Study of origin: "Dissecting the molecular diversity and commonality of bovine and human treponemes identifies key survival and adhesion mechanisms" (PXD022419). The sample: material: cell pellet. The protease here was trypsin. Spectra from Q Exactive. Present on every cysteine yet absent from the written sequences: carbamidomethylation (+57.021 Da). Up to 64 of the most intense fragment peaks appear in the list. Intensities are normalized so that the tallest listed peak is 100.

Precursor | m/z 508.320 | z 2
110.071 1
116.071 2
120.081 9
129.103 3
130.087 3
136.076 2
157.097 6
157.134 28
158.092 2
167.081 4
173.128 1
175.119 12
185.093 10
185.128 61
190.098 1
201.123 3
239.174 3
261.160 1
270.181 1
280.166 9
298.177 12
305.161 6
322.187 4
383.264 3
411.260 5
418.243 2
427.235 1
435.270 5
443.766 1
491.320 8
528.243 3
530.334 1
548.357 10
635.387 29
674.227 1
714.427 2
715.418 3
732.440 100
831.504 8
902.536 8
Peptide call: IAVPSIIFR
Probability: 99%
Modified residues: none | Chemical formula: C49H82N12O11 | Calculated mass: 1014.6226 Da | Explained intensity: 91% | Observed mass: 1014.625 Da | Order not fixed by the main ion series: none
Matched peaks: imm(F) = 120.081, int PS-CO = 157.097, a2 = 157.134, y1-NH3 = 158.092, int PS-H2O = 167.081, int SI-CO = 173.128, y1 = 175.119, int PS = 185.093, b2 = 185.128, int SI = 201.123, int IF = 261.160, int PSI-H2O = 280.166, int PSI = 298.177, y2-NH3 = 305.161, y2 = 322.187, int PSII = 411.260, y3-NH3 = 418.243, y3 = 435.270, y4 = 548.357, y5 = 635.387, y6-H2O = 714.427, y6-NH3 = 715.418, y6 = 732.440, y7 = 831.504, y8 = 902.536